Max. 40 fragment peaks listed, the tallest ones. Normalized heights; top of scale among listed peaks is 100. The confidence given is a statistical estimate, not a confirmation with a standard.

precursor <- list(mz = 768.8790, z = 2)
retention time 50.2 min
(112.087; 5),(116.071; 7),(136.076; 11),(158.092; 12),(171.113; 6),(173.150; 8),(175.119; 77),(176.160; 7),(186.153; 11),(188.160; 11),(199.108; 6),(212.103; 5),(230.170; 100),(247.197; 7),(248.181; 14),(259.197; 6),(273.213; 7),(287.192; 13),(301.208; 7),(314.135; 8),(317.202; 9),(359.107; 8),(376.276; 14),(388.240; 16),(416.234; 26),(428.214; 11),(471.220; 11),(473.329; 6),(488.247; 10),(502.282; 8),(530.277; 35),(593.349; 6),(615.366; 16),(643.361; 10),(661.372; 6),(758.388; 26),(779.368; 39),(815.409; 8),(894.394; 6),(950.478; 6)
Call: [+229.1629]-GENIN[+0.9840]GYAPTDR (near certain, 99%)
Mods: a TMT 6/10/11-plex tag on the N-terminus and deamidation on N5; Molecular formula: C62[13C]4H102N17[15N]O24; Precursor mass error: +1.0 ppm; Explained intensity: 75%; Bonds covered: 8 of 11; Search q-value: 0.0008; Source protein: Phospho-2-dehydro-3-deoxyheptonate aldolase (EHUX00137_LOCUS43638, A0A7S3X3W5); Residues whose order the peaks leave open: Y7-A8, P9-D11
Interpreted peaks: 112.087: imm(R-NH3), 136.076: imm(Y), 158.092: y1-NH3+, 171.113: int PT-CO, 175.119: y1+, 199.108: int PT, 230.170: whole tag, 259.197: a1+, 287.192: b1+, 314.135: int PTD, 388.240: a2+, 416.234: b2+, 471.220: y4-NH3+, 488.247: y4+, 502.282: a3+, 530.277: b3+, 615.366: a4+, 643.361: b4+, 758.388: b5+, 779.368: y7+, 815.409: b6+, 894.394: y8+

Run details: This sample is of Emiliania huxleyi origin. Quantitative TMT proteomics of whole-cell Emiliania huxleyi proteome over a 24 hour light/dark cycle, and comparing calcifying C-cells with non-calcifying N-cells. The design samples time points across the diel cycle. Peptides were produced with trypsin as the protease. These are HCD spectra acquired on Q Exactive HF.